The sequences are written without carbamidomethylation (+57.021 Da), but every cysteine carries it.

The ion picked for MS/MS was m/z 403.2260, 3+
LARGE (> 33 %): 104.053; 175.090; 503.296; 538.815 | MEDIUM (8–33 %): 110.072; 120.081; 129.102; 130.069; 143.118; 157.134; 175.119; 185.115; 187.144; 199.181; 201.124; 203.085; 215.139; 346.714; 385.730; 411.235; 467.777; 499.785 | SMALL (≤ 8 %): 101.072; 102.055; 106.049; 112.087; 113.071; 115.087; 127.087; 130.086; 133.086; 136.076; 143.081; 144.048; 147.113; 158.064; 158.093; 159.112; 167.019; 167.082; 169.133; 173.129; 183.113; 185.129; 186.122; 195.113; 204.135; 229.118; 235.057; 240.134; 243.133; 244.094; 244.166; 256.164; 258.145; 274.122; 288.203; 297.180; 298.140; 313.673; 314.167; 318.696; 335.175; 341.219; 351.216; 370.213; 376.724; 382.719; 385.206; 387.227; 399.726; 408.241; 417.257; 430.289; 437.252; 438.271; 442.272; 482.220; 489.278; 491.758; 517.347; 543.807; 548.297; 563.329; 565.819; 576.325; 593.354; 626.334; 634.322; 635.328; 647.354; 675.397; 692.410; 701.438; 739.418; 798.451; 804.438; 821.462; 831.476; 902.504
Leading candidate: MAALEVYVRR
Probability: 99%
Monoisotopic mass: 1206.6543 Da | Precursor mass error: +1.5 ppm | From protein: Acetyl-CoA carboxylase 1 (ACACA, Q13085) | Location: 1147-1156 | Taxon: Homo sapiens
Peak annotations: 538.815 is y9++; 503.296 is y8++; 104.053 is immonium M; 175.090 is a2; 175.119 is y1; 467.777 is y7++; 203.085 is b2; 346.714 is y5++; 157.134 is int AL-CO; 411.235 is y6++; 215.139 is int LE-CO; 201.124 is int EV-CO; 576.325 is y4-NH3; 675.397 is y5-NH3; 243.133 is int LE; 804.438 is y6-NH3; 185.129 is int AL; 102.055 is immonium E; 136.076 is immonium Y; 115.087 is int AA-CO; 274.122 is b3; 593.354 is y4; 112.087 is immonium R-NH3; 143.081 is int AA; 229.118 is int EV; 256.164 is int AAL; 158.093 is y1-NH3; 297.180 is y4++; 821.462 is y6; 385.206 is int AALE; 430.289 is y3

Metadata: Source species: Homo sapiens. Experimental condition: strain: HEK293T; medium: DMEM with 10% fetal calf serum and 2 mM glutamine; method: Q Exactive, HCD, label-free. Proteins were subjected to digestion with trypsin. The fragments were produced by HCD.